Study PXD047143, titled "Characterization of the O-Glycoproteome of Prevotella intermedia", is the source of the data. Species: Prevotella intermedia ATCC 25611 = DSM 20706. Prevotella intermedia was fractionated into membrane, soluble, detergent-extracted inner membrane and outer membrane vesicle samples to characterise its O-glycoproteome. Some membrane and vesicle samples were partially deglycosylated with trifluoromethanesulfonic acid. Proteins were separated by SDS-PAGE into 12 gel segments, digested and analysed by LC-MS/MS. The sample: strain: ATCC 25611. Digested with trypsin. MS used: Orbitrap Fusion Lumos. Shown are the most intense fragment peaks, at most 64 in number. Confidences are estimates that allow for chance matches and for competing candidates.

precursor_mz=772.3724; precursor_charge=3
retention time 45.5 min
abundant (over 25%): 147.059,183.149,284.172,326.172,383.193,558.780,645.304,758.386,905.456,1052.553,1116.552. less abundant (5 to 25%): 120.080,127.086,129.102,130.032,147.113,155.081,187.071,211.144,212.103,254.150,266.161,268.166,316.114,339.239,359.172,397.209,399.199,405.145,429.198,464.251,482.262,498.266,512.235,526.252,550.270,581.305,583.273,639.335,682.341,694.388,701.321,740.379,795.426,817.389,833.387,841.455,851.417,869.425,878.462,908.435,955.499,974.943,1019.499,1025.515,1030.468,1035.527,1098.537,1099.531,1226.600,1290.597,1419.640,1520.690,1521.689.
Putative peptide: VGPLDAELTEC(pam)PNFLM(ox)VDHK
Match confidence: fairly high, 90%
Could also be: none close
Mods: propionamide on C11 and oxidation on M16
Explained intensity: 84%
Cleavages seen: 16 of 19
From protein: Uncharacterized protein (CUB97_09355, A0A2M8MBF3)
Protein positions: 265-284
Taxon: Prevotella intermedia
Stretches of unproven order: V1-P3, A6-E7
Assigned peaks:
147.113,y1 +K
284.172,y2 +H
399.199,y3 +D
498.266,y4 +V
645.304,y5 +M(ox)
758.386,y6 +L
905.456,y7 +F
1019.499,y8 +N
1116.552,y9 +P
558.780,y9++
1290.597,y10 +C(pam)
1419.640,y11 +E
1520.690,y12 +T
817.389,y13++ +L
974.943,y16++ +DAE
254.150,b3 +VGP
482.262,b5 +LD
682.341,b7 +AE
795.426,b8 +L
1025.515,b10 +TE
266.161,y2-H2O
581.305,y5-CH4SO
694.388,y6-CH4SO
740.379,y6-H2O
841.455,y7-CH4SO
955.499,y8-CH4SO
1052.553,y9-CH4SO
1098.537,y9-H2O
1099.531,y9-NH3
550.270,y9-NH3++
1226.600,y10-CH4SO
701.321,y11-H2O++
464.251,b5-H2O
878.462,b9-H2O
129.102,a2
127.086,GP-CO internal
155.081,GP internal
183.149,PL-CO internal
187.071,DA internal
211.144,PL internal
212.103,PN internal
268.166,GPL internal
316.114,DAE internal
326.172,PLD internal
359.172,PNF internal
383.193,GPLD internal
397.209,PLDA internal
405.145,TEC(pam) internal
429.198,LDAE internal
526.252,PLDAE internal
639.335,PLDAEL internal
120.080,Imm-F
1521.689,y12 iso1